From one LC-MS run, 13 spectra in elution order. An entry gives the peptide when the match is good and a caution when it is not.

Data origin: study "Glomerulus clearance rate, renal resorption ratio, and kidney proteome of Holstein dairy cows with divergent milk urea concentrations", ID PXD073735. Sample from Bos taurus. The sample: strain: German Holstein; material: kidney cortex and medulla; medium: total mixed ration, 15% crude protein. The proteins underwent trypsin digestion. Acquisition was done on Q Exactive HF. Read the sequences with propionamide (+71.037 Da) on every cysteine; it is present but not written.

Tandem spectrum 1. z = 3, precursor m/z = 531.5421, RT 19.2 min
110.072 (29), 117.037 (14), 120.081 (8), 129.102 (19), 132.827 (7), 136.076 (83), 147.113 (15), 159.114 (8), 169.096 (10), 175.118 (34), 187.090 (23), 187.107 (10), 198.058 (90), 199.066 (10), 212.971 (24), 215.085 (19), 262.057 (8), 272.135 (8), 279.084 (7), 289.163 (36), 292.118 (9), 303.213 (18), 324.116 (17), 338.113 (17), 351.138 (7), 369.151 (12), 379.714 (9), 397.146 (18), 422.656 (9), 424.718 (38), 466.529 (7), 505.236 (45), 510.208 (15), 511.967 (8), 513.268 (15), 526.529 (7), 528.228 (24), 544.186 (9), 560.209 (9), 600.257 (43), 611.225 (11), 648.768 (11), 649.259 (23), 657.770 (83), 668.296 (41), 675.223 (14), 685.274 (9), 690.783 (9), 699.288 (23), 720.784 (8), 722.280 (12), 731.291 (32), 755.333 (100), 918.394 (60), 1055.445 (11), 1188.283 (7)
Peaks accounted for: 110.07: immonium H | 136.08: immonium Y | 175.12: y1 | 215.09: b2-CH4SO | 272.14: y2-NH3 | 279.08: b2 | 289.16: y2 | 338.11: b6++ | 397.15: N(+0.98)GSH internal | 505.24: y4 | 510.21: p-CH4SO+++ | 528.23: y8++ | 600.26: y10++ | 611.23: b6-CH4SO | 648.77: y11-H2O++ | 649.26: y11-NH3++ | 657.77: y11++ | 668.30: y5 | 675.22: b6 | 699.29: y12-CH4SO++ | 722.28: y12-H2O++ | 731.29: y12++ | 755.33: y6 | 918.39: y7 | 1055.45: y8
Suggested sequence: MM(+15.99)N(+0.98)GSHYSYSENR, 90%; M(+15.99)MN(+0.98)GSHYSYSENR, 5%
Localization is not certain.
Chemical formula: C64H93N19O25S2
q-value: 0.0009

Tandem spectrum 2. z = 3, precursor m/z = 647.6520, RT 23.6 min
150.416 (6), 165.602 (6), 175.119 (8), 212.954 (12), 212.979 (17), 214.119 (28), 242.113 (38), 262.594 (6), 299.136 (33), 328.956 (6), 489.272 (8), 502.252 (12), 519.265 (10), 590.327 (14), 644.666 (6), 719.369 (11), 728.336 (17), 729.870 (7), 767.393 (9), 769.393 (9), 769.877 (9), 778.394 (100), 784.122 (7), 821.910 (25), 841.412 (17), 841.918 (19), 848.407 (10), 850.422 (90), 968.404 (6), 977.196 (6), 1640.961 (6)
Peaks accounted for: 175.12: y1 | 214.12: a3 | 242.11: b3 | 299.14: b4 | 489.27: y5 | 590.33: y6 | 719.37: y7 | 729.87: y13++ | 769.39: y14-H2O++ | 769.88: y14-NH3++ | 778.39: y14++ | 821.91: y15++ | 841.41: y16-H2O++ | 841.92: y16-NH3++ | 848.41: y8 | 850.42: y16++
Suggested sequence: (+27.99)-GGVGSPQRPTQEETTAAAR, 90%
Chemical formula: C78H129N27O31
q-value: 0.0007

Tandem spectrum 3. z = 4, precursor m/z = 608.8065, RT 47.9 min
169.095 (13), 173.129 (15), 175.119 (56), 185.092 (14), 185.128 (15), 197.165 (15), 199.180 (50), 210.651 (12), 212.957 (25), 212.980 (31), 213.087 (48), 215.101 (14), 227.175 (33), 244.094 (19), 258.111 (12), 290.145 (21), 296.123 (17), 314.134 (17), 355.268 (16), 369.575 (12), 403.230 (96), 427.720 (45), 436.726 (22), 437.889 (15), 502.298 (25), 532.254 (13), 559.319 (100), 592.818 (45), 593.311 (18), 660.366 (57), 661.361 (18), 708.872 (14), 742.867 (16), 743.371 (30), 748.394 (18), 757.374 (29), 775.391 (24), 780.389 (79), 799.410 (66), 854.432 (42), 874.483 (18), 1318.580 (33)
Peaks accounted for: 175.12: y1 | 185.09: DP-CO internal | 185.13: LA internal | 199.18: a2 | 213.09: DP internal | 215.10: VD internal | 227.18: b2 | 290.15: y2 | 296.12: PDT-H2O internal | 314.13: PDT internal | 403.23: y3 | 427.72: y8-H2O++ | 436.73: y8++ | 502.30: y4 | 559.32: y5 | 660.37: y6 | 775.39: y7 | 780.39: b13++ | 854.43: y8-H2O
Suggested sequence: ILACPRCIMTTVDPDTGVIDR at M+1, 90%
Chemical formula: C102H175N29O33S3
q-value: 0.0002

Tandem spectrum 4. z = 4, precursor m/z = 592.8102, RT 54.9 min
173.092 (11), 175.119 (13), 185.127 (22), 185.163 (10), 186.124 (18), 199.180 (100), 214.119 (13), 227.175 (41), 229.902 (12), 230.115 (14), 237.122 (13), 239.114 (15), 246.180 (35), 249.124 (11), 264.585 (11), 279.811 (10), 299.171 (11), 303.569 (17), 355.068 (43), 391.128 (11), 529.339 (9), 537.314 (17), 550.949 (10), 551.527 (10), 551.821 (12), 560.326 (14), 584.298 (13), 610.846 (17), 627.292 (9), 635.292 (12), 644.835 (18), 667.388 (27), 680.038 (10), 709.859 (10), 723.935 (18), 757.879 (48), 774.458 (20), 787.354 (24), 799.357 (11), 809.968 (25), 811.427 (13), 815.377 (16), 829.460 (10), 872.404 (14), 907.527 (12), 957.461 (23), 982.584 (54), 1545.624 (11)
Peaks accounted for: 199.18: a2 | 227.18: b2 | 246.18: y2 | 299.17: AIN internal | 644.84: y11++ | 757.88: y13++ | 815.38: y14++ | 872.40: y15++
Suggested sequence: LIAINVNDPEASKFHDIEDVK at M+1, 85%
Chemical formula: C105H167N27O35
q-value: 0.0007

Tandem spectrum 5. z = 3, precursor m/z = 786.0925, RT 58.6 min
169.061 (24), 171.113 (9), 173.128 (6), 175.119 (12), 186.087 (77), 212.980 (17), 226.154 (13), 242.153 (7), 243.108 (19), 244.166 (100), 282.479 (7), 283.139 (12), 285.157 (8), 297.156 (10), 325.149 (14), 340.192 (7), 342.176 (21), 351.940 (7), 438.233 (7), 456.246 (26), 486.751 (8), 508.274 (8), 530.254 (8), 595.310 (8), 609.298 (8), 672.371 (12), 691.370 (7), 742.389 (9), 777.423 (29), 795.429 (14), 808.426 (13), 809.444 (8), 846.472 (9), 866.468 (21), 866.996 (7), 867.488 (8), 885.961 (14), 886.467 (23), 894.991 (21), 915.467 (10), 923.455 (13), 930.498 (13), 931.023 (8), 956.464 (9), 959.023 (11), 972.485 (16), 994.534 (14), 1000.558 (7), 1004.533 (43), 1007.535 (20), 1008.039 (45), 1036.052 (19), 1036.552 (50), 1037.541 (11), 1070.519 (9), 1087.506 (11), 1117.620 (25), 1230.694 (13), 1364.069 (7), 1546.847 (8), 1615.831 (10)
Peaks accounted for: 169.06: b2-NH3 | 186.09: b2 | 226.15: y2-H2O | 244.17: y2 | 283.14: GPGA internal | 285.16: b3 | 325.15: b4-NH3 | 342.18: b4 | 438.23: y4-H2O | 456.25: y4 | 777.42: y7-H2O | 795.43: y7 | 809.44: y15-NH3++ | 866.47: y8 | 886.47: y17-NH3++ | 894.99: y17++ | 930.50: y18++ | 959.02: y19++ | 1007.54: y20++ | 1008.04: y20++ isotope | 1036.05: y21++ | 1036.55: y21++ isotope
Suggested sequence: GQVGPGAGPLELEGVKAPLEPDPK at M+1, 90%
Chemical formula: C105H171N27O34
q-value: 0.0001

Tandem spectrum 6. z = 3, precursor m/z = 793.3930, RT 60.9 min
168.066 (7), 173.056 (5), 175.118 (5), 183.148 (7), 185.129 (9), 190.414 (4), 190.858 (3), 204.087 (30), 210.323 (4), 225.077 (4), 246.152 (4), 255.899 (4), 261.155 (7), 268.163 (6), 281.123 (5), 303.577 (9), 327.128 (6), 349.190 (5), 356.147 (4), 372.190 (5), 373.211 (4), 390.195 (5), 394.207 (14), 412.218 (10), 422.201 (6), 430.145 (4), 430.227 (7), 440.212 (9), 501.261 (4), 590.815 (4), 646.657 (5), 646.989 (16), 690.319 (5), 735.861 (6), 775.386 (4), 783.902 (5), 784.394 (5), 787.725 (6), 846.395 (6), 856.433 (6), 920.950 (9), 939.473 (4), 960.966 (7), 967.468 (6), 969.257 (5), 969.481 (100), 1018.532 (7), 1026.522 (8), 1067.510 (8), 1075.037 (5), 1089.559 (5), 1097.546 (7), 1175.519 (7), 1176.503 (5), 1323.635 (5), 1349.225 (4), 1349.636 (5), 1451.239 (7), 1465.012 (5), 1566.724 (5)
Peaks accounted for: 173.06: b2 | 268.16: GPL internal | 327.13: b4 | 356.15: PEE internal | 373.21: y3 | 412.22: y4-H2O | 422.20: b5-H2O | 430.23: y4 | 440.21: b5 | 501.26: y5 | 775.39: b14++ | 856.43: y15++ | 920.95: y16++ | 960.97: y17-NH3++ | 969.48: y17++
Suggested sequence: GDGPLPEELEELRNQAQAGPEK at M+1, 90%
Chemical formula: C100H161N29O38
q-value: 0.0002

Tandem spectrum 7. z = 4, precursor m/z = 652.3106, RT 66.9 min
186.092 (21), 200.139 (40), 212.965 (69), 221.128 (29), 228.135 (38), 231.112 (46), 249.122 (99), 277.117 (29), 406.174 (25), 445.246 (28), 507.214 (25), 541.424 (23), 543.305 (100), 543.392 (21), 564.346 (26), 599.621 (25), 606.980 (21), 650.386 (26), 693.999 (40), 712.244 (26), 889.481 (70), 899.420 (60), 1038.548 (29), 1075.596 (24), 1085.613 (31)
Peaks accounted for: 249.12: a2 | 277.12: b2 | 406.17: b3-H2O | 445.25: y7++ | 543.31: y9++ | 564.35: y4 | 599.62: y15+++ | 694.00: y17+++ | 889.48: y7 | 1085.61: y9
Suggested sequence: EFFTPWHDSQEDPVSTHLIYR at M+2, 85%
Chemical formula: C120H166N30O36
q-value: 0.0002

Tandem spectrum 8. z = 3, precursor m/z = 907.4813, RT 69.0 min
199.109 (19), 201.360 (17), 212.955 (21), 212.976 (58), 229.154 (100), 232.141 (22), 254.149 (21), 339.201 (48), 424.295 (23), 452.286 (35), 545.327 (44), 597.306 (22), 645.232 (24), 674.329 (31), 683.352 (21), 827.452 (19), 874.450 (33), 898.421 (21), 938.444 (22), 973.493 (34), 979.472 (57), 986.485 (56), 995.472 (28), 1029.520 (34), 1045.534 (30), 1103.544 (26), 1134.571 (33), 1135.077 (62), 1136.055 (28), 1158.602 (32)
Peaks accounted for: nothing assigned
Suggested sequence: no confident match

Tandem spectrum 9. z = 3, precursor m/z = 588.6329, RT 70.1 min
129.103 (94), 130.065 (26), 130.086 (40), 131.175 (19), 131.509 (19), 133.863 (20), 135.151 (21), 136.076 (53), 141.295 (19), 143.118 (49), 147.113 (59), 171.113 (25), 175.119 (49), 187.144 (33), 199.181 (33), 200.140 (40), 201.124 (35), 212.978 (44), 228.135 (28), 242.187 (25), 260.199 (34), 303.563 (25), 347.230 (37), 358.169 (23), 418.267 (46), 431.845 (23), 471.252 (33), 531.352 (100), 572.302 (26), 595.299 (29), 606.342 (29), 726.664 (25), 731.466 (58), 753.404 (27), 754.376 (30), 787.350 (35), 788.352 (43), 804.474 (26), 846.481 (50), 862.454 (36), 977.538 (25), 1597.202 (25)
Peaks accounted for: 129.10: y1-H2O | 130.09: y1-NH3 | 147.11: y1 | 201.12: y4-NH3++ | 242.19: y2-H2O | 260.20: y2 | 347.23: y3 | 358.17: b3 | 418.27: y4 | 471.25: b4 | 531.35: y5 | 731.47: y7 | 787.35: b7 | 846.48: y8 | 977.54: y9
Suggested sequence: NKN(+0.98)LNSDMDSILASLK, 60%; N(+0.98)KNLNSDMDSILASLK, 35%
Localization is not certain.

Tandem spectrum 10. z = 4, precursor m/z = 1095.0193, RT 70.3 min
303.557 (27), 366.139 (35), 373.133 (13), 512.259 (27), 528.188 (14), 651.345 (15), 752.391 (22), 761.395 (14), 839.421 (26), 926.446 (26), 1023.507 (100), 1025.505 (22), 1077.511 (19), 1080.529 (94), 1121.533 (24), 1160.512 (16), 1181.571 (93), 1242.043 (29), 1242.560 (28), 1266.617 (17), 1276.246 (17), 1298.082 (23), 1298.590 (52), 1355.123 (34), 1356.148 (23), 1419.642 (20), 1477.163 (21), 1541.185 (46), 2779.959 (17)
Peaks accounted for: 373.13: EDQ internal | 512.26: y9++ | 651.35: y5 | 752.39: y6 | 839.42: y7 | 926.45: y8 | 1023.51: y9 | 1080.53: y10 | 1160.51: b20++ | 1181.57: y11 | 1242.04: b21++ | 1298.59: b22++ | 1355.12: b23++ | 1419.64: b24++ | 1477.16: b25++ | 1541.19: b26++
Suggested sequence: VYQDM(+15.99)DQPLSHYLVSSSHN(+0.98)TYLLEDQLTGPSSTEAYIR at M+2, 50%; VYQDM(+15.99)DQ(+0.98)PLSHYLVSSSHNTYLLEDQLTGPSSTEAYIR at M+2, 20%; VYQ(+0.98)DM(+15.99)DQPLSHYLVSSSHNTYLLEDQLTGPSSTEAYIR at M+2, 15%

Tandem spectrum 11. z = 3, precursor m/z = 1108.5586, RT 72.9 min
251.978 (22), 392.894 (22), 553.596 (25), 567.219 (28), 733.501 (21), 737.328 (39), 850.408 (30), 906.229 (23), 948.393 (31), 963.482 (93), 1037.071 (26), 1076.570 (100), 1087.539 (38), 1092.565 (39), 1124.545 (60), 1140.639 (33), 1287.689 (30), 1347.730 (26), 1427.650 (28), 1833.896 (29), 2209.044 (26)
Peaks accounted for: nothing assigned
Suggested sequence: no peptide assigned

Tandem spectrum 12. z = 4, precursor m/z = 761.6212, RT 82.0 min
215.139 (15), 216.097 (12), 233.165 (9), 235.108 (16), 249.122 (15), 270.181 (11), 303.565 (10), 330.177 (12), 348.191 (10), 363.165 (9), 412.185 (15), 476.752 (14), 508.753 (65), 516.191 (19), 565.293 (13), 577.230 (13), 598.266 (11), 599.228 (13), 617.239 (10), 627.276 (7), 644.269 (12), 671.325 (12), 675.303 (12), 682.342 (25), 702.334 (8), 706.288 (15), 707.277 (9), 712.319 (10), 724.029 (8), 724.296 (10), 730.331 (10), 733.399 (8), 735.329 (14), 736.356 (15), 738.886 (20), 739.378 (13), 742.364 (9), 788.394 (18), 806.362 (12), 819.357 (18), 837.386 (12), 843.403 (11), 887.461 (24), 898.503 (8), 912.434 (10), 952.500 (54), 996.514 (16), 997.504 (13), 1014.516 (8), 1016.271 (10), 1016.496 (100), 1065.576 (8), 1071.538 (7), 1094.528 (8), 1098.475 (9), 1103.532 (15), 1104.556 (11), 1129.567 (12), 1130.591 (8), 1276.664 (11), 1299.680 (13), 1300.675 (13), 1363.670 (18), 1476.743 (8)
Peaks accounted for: 215.14: TL internal | 216.10: NT internal | 235.11: SF internal | 249.12: TF internal | 348.19: ISF internal | 363.17: NTF internal | 476.75: y8-CH4SO++ | 508.75: y8++ | 516.19: PTSDD internal | 565.29: y9++ | 577.23: b5 | 598.27: y4 | 617.24: PTSDDT internal | 671.33: y5-CH4SO | 682.34: y11++ | 706.29: b6-H2O | 707.28: b6-NH3 | 724.30: b6 | 735.33: y5 | 738.89: y12++ | 742.36: y6-CH4SO | 806.36: y6 | 819.36: b7-H2O | 837.39: b7 | 952.50: y8-CH4SO | 1016.50: y8 | 1065.58: y9-CH4SO | 1094.53: y19-H2O++ | 1103.53: y19++ | 1129.57: y9 | 1276.66: y10 | 1299.68: y11-CH4SO | 1300.68: y11-CH4SO isotope | 1363.67: y11 | 1476.74: y12
Suggested sequence: MTENTFIPTSDDTLISFLPLAHM(+15.99)FER at M+1, 90%
Chemical formula: C136H208N32O43S2
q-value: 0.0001

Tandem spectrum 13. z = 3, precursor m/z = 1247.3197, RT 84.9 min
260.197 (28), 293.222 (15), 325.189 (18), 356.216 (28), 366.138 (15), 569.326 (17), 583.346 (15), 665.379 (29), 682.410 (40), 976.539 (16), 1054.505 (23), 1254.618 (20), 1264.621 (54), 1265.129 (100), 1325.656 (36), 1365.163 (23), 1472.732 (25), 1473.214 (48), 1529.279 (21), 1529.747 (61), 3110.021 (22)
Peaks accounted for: 260.20: y2 | 356.22: b3 | 583.35: b5 | 665.38: b6-NH3 | 682.41: b6 | 1054.51: y10 | 1254.62: y12 | 1264.62: y24++ | 1265.13: y24++ isotope | 1325.66: y13 | 1472.73: y28++ | 1529.28: y29++
Suggested sequence: LEILNVLSESLPLADDVDLQHVASLTDSFTGADLK at M+1, 75%; LEILNVLSESLPLADDVDLQ(+0.98)HVASLTDSFTGADLK, 10%
The 1 Da shift has two readings: isotope or deamidation.